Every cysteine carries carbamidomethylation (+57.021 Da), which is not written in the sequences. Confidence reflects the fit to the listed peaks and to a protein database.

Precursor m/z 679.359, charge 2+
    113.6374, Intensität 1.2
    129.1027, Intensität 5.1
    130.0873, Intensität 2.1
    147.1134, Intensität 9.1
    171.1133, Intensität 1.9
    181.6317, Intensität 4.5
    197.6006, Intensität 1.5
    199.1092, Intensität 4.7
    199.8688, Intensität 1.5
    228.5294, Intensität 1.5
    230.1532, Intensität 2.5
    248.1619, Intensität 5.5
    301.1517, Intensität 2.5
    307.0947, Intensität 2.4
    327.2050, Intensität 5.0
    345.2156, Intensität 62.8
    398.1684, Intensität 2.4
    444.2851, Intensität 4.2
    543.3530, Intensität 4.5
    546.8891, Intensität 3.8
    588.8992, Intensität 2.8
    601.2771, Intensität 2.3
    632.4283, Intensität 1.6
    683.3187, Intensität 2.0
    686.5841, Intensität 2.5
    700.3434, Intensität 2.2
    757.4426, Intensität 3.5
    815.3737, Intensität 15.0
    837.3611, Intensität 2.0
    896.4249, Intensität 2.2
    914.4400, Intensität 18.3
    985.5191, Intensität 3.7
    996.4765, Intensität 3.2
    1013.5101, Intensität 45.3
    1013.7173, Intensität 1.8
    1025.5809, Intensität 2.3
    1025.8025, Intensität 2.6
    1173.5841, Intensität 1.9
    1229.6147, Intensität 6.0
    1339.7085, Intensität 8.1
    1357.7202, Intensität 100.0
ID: KGDNWVDVVPTK
Confidence in the match: 99%
Alternative assignments: -
Calculated mass: 1356.7038 Da
Share of listed intensity explained: 88%
Bond coverage: 9 of 11
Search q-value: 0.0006
Organism: Treponema denticola
Neutral mass: 1356.703 Da
Residues whose order the peaks leave open: G2-D3, N4-W5
Peak annotations: 129.10 -> y1-18 | 130.09 -> y1-17 | 147.11 -> y1 | 171.11 -> internal-PT-28 | 199.11 -> internal-PT | 230.15 -> y2-18 | 248.16 -> y2 | 301.15 -> b3 | 327.21 -> y3-18 | 345.22 -> y3 | 398.17 -> b4-17 | 444.29 -> y4 | 543.35 -> y5 | 601.28 -> b5 | 683.32 -> b6-17 | 700.34 -> b6 | 757.44 -> y7 | 815.37 -> b7 | 896.42 -> b8-18 | 914.44 -> b8 | 985.52 -> a9 | 996.48 -> b9-17 | 1013.51 -> b9 | 1229.61 -> y11 | 1357.72 -> prec

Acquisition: Proteins were proteolysed with trypsin. Data acquired on LTQ Orbitrap. Where isotope peaks gave a fragment's charge, it was converted to its singly charged m/z.